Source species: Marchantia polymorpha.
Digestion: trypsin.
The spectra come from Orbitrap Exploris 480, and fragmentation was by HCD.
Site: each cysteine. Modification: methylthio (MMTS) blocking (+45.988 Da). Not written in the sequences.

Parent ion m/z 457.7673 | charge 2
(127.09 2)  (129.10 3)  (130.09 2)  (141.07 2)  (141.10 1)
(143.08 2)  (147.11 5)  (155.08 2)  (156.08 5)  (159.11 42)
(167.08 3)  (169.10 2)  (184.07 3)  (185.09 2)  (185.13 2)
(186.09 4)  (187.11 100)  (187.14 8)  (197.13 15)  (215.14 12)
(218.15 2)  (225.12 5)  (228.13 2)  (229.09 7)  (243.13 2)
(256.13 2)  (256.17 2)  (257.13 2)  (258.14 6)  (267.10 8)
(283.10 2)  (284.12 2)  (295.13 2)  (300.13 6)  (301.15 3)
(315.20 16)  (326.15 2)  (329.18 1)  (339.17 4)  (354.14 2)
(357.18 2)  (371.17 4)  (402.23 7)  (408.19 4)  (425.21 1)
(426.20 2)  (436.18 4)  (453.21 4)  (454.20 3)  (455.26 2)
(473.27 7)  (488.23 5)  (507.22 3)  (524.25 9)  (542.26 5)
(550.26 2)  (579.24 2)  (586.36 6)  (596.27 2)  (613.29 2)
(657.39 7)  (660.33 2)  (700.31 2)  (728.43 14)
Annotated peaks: {"y1": 147.11, "y2": 218.15, "y3": 315.20, "y4": 402.23, "y5": 473.27, "y6": 586.36, "y7": 657.39, "y8": 728.43, "b2": 187.11, "b3": 258.14, "b4": 329.18, "y1-H2O": 129.10, "y1-NH3": 130.09, "y5-H2O": 455.26, "y5-H2O++": 228.13, "b2-H2O": 169.10, "a2": 159.11, "internal AA": 143.08, "internal SP-H2O": 167.08, "internal SP": 185.09, "internal AI": 185.13, "internal ASP": 256.13, "internal AAI": 256.17}
Best hit: SVAAIASPAK
ID confidence: confident, 99%
Modified residues: none; Theoretical neutral mass: 913.5233 Da; Precursor mass error: -3.5 ppm; Bond coverage: 8 of 9; Observed mass: 913.520 Da